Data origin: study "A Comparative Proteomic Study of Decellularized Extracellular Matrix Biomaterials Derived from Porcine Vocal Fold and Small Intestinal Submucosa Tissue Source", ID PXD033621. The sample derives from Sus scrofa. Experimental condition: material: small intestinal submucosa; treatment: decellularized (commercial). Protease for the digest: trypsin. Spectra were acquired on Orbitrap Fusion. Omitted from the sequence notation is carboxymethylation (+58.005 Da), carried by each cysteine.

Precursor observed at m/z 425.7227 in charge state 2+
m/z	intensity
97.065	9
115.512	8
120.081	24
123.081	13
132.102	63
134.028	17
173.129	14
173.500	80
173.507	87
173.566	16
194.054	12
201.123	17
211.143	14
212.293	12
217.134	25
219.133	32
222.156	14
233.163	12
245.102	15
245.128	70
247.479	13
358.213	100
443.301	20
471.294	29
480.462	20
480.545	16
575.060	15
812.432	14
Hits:
1) LPFICSI (0.99)
Modifications: only the fixed ones | Theoretical neutral mass: 849.4306 Da | Precursor error: +0.3 ppm | Explained intensity: 38% | Neutral mass: 849.431 Da | Order not fixed by the main ion series: L1-P2
Fragment annotation:
97.065	9	?
115.512	8	?
120.081	24	imm(F)
123.081	13	?
132.102	63	y(1)
134.028	17	?
173.129	14	?
173.500	80	?
173.507	87	?
173.566	16	?
194.054	12	?
201.123	17	y(2)-H2O
211.143	14	b(2)
212.293	12	?
217.134	25	?
219.133	32	y(2)
222.156	14	?
233.163	12	?
245.102	15	?
245.128	70	?
247.479	13	?
358.213	100	b(3)
443.301	20	a(4)
471.294	29	b(4)
480.462	20	?
480.545	16	?
575.060	15	?
812.432	14	?